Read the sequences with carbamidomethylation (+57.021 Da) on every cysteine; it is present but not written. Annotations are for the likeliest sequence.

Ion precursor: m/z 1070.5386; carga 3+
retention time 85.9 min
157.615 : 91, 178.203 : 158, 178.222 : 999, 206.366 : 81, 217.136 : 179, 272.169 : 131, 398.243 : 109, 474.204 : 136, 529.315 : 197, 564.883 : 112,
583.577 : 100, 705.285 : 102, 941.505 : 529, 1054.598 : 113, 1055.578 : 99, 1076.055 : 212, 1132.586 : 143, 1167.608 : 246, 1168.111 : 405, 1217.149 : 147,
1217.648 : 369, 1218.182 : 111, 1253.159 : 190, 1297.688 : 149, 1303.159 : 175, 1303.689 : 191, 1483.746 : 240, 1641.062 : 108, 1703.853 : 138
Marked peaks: 272.169 = y2 +PR, 529.315 = y4 +EK, 941.505 = y8, 1054.598 = y9 +L, 1297.688 = y11 +QD, 1167.608 = y19²⁺, 1217.149 = y20²⁺ +V, 1303.159 = y22²⁺ +TA, 474.204 = b4, 217.136 = a2, 398.243 = int(VALN), 1168.111 = y19²⁺ iso1, 1217.648 = y20²⁺ iso1
Putative peptide: LMNDMTAVALNYGIYK(gg)QDLPSLDEKPR
Est. probability: 90%
Modified residues: a diglycine remnant of ubiquitin on K16; Elemental formula: C140H225N37O45S2; Calculated monoisotopic mass: 3208.5897 Da; Matched intensity: 48%; Cleavages seen: 9 of 26; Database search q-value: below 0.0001; Precursor neutral mass: 3208.594 Da; Order not shown by the fragments: L1-D4, T6-A7, A9-K16, Q17-D18, P20-D23, E24-K25, P26-R27

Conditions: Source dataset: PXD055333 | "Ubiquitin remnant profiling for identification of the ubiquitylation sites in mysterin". Species sampled: Homo sapiens. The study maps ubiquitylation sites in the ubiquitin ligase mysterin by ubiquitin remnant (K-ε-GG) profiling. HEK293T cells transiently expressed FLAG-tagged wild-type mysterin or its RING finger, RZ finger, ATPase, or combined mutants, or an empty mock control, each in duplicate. Sample conditions: strain: HEK293T; material: cells; genotype: mysterin RING finger mutant (H4014N) overexpression; extract: K-ε-GG ubiquitin remnant peptide enrichment. Protease: trypsin. Instrument: Orbitrap Fusion Lumos (fragmentation by HCD).